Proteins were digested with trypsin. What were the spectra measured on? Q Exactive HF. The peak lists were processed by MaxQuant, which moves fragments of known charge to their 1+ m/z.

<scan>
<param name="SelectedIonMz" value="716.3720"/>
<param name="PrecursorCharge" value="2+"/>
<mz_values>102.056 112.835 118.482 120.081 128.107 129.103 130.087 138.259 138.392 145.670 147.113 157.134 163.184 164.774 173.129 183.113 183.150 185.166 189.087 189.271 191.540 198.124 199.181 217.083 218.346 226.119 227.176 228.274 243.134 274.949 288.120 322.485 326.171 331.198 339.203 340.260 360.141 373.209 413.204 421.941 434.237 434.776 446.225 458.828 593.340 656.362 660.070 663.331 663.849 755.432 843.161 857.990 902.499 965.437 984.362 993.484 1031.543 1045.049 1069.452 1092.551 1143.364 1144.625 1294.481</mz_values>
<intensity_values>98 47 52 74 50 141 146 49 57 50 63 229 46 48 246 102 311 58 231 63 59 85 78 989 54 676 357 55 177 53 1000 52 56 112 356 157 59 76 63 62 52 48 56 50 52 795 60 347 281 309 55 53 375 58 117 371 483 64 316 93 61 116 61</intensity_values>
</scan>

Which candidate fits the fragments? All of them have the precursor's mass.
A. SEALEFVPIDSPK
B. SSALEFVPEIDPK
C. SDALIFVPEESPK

SEALEFVPIDSPK, listed as A. Matching b and y ions: 10 for A, 1 for B and 2 for C.

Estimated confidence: 99%
Identified fragments: imm(E) (102.056), imm(F) (120.081), y1-H2O (129.103), y1-NH3 (130.087), y1 (147.113), a2 (189.087), b2 (217.083), internal-LE (243.134), b3 (288.120), internal-PID (326.171), y3 (331.198), internal-PIDS (413.204), y4 (446.225), y6 (656.362), y12-H2O(2+) (663.849), y7 (755.432), y8 (902.499), y9 (1031.543), y10 (1144.625)